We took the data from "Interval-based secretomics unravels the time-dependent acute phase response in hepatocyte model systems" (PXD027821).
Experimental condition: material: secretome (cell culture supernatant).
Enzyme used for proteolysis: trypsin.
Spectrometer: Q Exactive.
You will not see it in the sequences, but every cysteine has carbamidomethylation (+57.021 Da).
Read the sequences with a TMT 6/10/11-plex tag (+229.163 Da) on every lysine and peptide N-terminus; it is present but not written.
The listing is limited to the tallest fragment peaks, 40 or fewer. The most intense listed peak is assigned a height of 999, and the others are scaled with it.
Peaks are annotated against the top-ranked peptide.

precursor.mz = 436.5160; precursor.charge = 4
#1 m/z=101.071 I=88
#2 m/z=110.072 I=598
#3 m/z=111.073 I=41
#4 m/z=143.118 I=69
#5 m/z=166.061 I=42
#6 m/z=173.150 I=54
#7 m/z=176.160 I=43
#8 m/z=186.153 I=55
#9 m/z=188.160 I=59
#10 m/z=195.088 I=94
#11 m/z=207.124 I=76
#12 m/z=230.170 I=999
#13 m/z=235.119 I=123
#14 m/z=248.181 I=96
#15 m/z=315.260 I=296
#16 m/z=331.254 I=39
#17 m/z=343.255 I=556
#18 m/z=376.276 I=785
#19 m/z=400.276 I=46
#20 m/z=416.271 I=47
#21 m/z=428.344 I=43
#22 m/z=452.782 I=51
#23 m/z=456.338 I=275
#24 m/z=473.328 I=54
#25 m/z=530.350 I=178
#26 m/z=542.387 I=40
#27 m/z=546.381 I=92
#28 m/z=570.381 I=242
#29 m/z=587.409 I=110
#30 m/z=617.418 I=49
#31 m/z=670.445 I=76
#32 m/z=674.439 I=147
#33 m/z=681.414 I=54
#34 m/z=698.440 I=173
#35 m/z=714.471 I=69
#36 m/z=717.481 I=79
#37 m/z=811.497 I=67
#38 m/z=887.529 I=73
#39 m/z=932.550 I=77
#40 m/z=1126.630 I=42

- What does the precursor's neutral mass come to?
  The value is 1742.035 Da, the product of (m/z − 1.00728) and 4.

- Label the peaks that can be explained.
  101.071 (Q immonium), 110.072 (H immonium), 111.073 (H immonium iso1), 195.088 (internal HG), 207.124 (internal PH-CO), 230.170 (tag ion), 235.119 (internal PH), 315.260 (a1), 343.255 (b1), 376.276 (y1), 428.344 (a2), 456.338 (b2), 542.387 (a3), 546.381 (y3), 570.381 (b3), 617.418 (y4), 670.445 (a4), 674.439 (y5), 681.414 (b4-NH3), 698.440 (b4), 811.497 (y6), 932.550 (b6), 1126.630 (b8)

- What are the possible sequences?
  LLNQPHHGAGIK
Certainty: firm

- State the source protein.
  Conserved oligomeric Golgi complex subunit 1 (COG1, Q8WTW3), residues 241 to 252.